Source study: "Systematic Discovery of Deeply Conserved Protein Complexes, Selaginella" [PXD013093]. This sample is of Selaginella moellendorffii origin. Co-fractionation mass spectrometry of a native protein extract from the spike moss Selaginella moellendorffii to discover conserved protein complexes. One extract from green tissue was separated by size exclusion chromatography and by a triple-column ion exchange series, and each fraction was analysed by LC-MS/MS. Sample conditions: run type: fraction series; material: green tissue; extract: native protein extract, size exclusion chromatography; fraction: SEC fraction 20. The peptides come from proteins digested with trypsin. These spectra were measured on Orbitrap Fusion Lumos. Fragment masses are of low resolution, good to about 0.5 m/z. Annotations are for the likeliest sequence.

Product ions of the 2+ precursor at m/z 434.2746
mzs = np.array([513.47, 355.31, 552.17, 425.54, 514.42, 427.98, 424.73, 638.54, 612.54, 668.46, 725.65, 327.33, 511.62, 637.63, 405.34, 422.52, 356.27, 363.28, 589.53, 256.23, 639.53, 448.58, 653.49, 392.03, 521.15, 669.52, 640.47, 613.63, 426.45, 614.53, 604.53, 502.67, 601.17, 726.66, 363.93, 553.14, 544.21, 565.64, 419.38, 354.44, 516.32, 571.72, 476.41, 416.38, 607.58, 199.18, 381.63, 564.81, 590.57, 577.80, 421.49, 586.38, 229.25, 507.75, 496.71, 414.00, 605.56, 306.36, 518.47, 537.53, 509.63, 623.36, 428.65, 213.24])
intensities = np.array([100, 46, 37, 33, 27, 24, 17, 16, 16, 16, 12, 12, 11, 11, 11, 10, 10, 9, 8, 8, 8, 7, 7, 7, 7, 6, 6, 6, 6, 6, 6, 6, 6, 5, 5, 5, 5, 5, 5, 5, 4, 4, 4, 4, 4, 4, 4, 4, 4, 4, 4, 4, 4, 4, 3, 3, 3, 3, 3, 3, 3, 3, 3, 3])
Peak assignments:
b3 256.23
a4 327.33
b4 355.31
b4 13C 356.27
y6 2+ 363.28
y3 416.38
precursor-H2O 2+ 425.54
y4 513.47
y4 13C 514.42
y5 612.54
y5 13C 613.63
y6 725.65
y6 13C 726.66
Sequence: AALVPQIR
ID confidence: 95%
Next best: nothing close
Modified residues: none
Elemental formula: C39H70N12O10
Precursor mass error: +1.0 ppm
Matched intensity: 45%
Cleavages seen: 4 of 7
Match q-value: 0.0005
Observed mass: 866.535 Da